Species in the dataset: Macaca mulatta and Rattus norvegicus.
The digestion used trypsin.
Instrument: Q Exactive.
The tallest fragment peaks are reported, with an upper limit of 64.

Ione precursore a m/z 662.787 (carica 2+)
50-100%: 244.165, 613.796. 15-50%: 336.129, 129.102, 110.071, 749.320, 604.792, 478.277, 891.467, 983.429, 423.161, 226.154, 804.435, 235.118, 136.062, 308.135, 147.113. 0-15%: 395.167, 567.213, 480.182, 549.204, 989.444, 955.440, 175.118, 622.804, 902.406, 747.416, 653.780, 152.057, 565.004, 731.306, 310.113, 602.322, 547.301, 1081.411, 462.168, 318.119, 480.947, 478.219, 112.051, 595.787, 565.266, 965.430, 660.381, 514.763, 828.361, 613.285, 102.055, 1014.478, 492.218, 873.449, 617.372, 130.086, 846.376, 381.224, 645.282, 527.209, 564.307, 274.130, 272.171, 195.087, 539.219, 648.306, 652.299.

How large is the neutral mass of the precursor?
The expression (m/z − 1.00728) × 2 evaluates to 1323.559 Da.

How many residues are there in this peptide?
Peptide length = 12 residues.

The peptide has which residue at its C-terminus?
Lysine, i.e. K.

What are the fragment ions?
147.113: y1 +K, 244.165: y2 +P, 381.224: y3 +H, 478.277: y4 +P, 902.406: y8, 989.444: y9 +S, 336.129: b3 +[-17.0265]-QSH, 423.161: b4 +S, 480.182: b5 +G, 567.213: b6 +S, 1081.411: b10, 129.102: y1-H2O, 130.086: y1-NH3, 226.154: y2-H2O, 547.301: y5-H3PO4, 660.381: y6-H3PO4, 747.416: y7-H3PO4, 828.361: y7-NH3, 804.435: y8-H3PO4, 891.467: y9-H3PO4, 514.763: y10-H3PO4++, 318.119: b3-H2O, 462.168: b5-H2O, 549.204: b6-H2O, 749.320: b8-H3PO4, 846.376: b9-H3PO4, 983.429: b10-H3PO4, 492.218: b10-H3PO4++, 308.135: a3, 395.167: a4, 539.219: a6, 613.796: precursor-H3PO4++, 653.780: precursor-H2O++, 235.118: int. PH, 110.071: imm(H)

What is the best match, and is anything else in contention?
#1 [-17.0265]-QSHSGSIS[+79.9663]PHPK (secure)

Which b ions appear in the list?
b3, b4, b5, b6 and b10.